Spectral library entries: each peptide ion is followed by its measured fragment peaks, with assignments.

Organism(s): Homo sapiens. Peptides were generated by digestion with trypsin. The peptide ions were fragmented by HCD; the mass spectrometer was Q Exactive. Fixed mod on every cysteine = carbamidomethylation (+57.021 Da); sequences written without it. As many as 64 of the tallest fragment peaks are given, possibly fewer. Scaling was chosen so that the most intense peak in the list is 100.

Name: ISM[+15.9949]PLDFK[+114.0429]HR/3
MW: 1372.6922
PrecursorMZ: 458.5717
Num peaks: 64
101.07 8
102.06 12
110.07 60 immonium H
115.05 12
120.08 20 immonium F
129.10 41
130.09 27
136.04 16
136.08 27
141.10 17
143.08 21
143.12 9
147.11 31
148.05 11
153.07 9
154.05 47
157.13 18
166.06 12
167.06 9
173.13 44 a2
175.12 53 y1
183.15 41
185.13 8
187.14 40
189.16 12
199.18 9
200.04 11
201.12 34 b2
211.14 13
215.14 16
217.11 21
229.12 19
235.08 26
239.10 9
240.12 12
241.12 8
245.10 13
251.15 9
258.13 100
277.67 9
288.20 9
299.06 8
301.13 7
302.41 8
312.18 24 y2
326.17 17 int PLD
351.20 8 y4²⁺
384.73 12
385.26 7
387.27 13
408.71 10 y5²⁺
465.25 14 y6²⁺
513.78 80 y7²⁺
524.33 19
554.32 12 y3
565.26 9
582.33 14
598.81 8
671.40 14
701.39 30 y4
717.35 12
816.41 45 y5
929.50 12 y6
1026.55 42 y7
Confidence: 99%

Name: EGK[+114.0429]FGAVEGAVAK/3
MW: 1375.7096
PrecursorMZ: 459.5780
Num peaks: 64
101.07 7
102.06 24 a1
110.07 33
115.05 12
120.08 77 immonium F
129.07 7
129.10 56 y1-H2O
130.09 22 y1-NH3
136.08 40
141.10 18
143.12 71
147.11 37 y1
167.06 7
171.11 55
173.13 9
175.12 21
183.11 9
186.12 5
189.16 9
200.14 19 y2-H2O
201.12 23 y2-NH3
217.71 26
218.15 59 y2
225.04 11
226.12 6
228.13 24 int GAV
229.12 9
239.10 10
258.11 18 int EGA
261.16 11
271.14 16
290.17 13
297.16 5
299.06 6
299.17 5 int GAVA
302.41 7
311.17 15
317.22 21 y3
329.18 8
339.17 8
345.23 13
354.18 12
357.18 11 int GAVE
388.26 6 y4
390.18 7
411.20 14 b3-H2O
414.16 6
428.22 6
429.21 6 b3
432.26 37
437.22 5
445.28 45 y5
506.26 7
518.27 12 int K[+114.0429]FGA
556.31 14 y6-H2O
558.27 9 b4-H2O
574.32 52 y6
579.33 100
615.29 9 b5-H2O
650.36 36
668.32 13
673.39 10 y7
686.33 18 b6-H2O
704.34 9 b6
Confidence: 99%

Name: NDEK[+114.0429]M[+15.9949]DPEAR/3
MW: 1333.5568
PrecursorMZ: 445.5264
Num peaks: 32
102.06 1 immonium E
110.07 2
115.05 3
129.10 3
141.10 2
147.11 1
149.05 8
167.06 21
168.05 1
175.12 4 y1
184.07 1
185.06 1
219.38 2
223.06 3
225.04 5
230.08 2 b2
236.63 5 y4²⁺
246.16 7 y2
271.14 2
276.62 1
324.99 1
341.02 8
343.00 4
357.19 1 y3-H2O
359.03 100
375.20 3 y3
417.26 3
429.09 4
472.25 14 y4
530.34 1
587.28 2 y5
631.39 1
Confidence: 99%